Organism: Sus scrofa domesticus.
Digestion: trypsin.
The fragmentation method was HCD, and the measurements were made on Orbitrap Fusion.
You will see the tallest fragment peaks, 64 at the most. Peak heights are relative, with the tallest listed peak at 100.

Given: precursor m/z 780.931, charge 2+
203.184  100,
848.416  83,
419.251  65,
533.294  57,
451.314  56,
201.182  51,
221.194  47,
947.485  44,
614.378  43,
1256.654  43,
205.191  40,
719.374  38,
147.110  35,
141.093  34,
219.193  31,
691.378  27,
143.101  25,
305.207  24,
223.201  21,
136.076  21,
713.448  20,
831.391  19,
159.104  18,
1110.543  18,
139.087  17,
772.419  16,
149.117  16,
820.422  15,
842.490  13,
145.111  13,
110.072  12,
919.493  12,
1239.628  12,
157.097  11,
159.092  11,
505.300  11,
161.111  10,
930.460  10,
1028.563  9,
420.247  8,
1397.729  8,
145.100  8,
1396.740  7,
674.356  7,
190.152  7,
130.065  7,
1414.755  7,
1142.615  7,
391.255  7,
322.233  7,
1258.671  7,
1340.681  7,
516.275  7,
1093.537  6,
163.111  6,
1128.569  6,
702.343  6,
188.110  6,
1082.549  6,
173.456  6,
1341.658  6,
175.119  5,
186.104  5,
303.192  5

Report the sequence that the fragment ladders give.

Precursor at m/z 780.931 and 2+, hence neutral mass 1559.847 Da.

Reading from the C-terminal end, the y series starts at water plus a proton (19.018):
y1 451.314: +432.296 = K(+304.21)
y2 614.378: +163.064 = Y
y3 713.448: +99.070 = V
y4 842.490: +129.042 = E
y5 1028.563: +186.073 = W
y6 1142.615: +114.052 = N
Intact peptide (MH+) less the final y ion: 418.24 = N with the terminal +304.21

With a proton (1.007) as the starting point, the b ladder from the N-terminus reads:
b1 419.251: +418.244 = N with the terminal +304.21
b2 533.294: +114.043 = N
b3 719.374: +186.080 = W
b4 848.416: +129.042 = E
b5 947.485: +99.069 = V
b6 1110.543: +163.058 = Y
MH+ less water exceeds the last b ion by 432.30, corresponding to K(+304.21)

With a calculated mass of 1559.856 Da, (itraq8)-NNWEVYK(itraq8) is the matched peptide.

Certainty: 99%
Assignments: 136.076 [Imm-Y], 159.092 [Imm-W], 391.255 [a1], 419.251 [b1], 451.314 [y1], 505.300 [a2], 516.275 [b2-NH3], 533.294 [b2], 614.378 [y2], 691.378 [a3], 702.343 [b3-NH3], 713.448 [y3], 719.374 [b3], 772.419 [precursor-NH3 2+], 820.422 [a4], 831.391 [b4-NH3], 842.490 [y4], 848.416 [b4], 919.493 [a5], 930.460 [b5-NH3], 947.485 [b5], 1028.563 [y5], 1082.549 [a6], 1110.543 [b6], 1142.615 [y6]